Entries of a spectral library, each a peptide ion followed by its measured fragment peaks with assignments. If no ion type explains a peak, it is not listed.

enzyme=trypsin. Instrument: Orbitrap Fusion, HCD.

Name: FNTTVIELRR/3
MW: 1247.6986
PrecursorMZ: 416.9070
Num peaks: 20
120.081 100 imm. F
158.092 7 y1-NH3
175.119 62 y1
222.656 10 y3^2
245.092 8 b2-NH3
262.118 5 b2
343.718 14 y5^2
356.220 5 internal IEL
393.254 15 y6^2
443.777 12 y7^2
444.309 7 y3
494.302 14 y8^2
542.318 6 y9-H2O^2
542.810 21 y9-NH3^2
551.325 15 y9^2
556.321 14 y4-NH3
573.348 7 y4
669.405 19 y5-NH3
686.435 6 y5
768.472 9 y6-NH3
Match confidence: 99%

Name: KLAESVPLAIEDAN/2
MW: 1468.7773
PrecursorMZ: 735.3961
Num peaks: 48
133.061 46 y1
157.134 10 internal LA-CO
183.149 9 internal PL-CO
185.129 12 internal LA
187.071 17 y2-NH3
204.098 21 y2
211.144 9 internal PL
215.139 5 internal IE-CO
227.066 7 internal ED-H2O
243.134 11 internal IE
245.077 11 internal ED
270.108 7 internal AES-H2O
282.181 29 internal PLA
288.120 3 internal AES
298.104 9 internal EDA-H2O
313.223 4 b3
314.172 5 internal LAE
316.114 8 internal EDA
319.125 9 y3
358.161 23 internal IED
363.213 15 b7^2
387.187 8 internal AESV
395.266 14 internal PLAI
429.198 12 internal AIED
430.158 7 y4-H2O
442.267 8 b4
448.168 7 y4
455.274 10 b9^2
524.308 10 internal PLAIE
529.298 4 b5
561.251 5 y5
600.373 17 a6
610.357 21 b6-H2O
628.367 66 b6
639.335 26 internal PLAIED
725.418 4 b7
820.489 4 b8-H2O
825.402 5 y8-NH3
838.502 35 b8
842.426 17 y8
881.545 7 a9
891.529 12 b9-H2O
909.540 100 b9
1004.616 7 b10-H2O
1022.624 21 b10
1151.664 4 b11
1266.694 8 b12
1337.729 3 b13
Match confidence: 99%

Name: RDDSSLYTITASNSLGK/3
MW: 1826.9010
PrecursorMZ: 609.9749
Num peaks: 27
173.092 6 internal TA
187.144 19 internal TI-CO
204.134 13 y2
215.139 6 internal TI
271.104 7 internal SNS-H2O
289.115 6 internal SNS
387.163 10 b3
404.252 8 y4
460.709 15 b8-H2O^2
469.716 11 b8^2
518.295 16 y5
543.217 17 b5-H2O
561.228 25 b5
605.328 47 y6
646.317 21 a6
674.312 100 b6
676.364 45 y7
777.411 97 y8
809.381 19 a7
837.375 55 b7
890.495 11 y9
910.431 12 a8
920.413 66 b8-H2O
938.424 45 b8
991.540 11 y10
1023.506 9 a9
1051.507 12 b9
Match confidence: 99%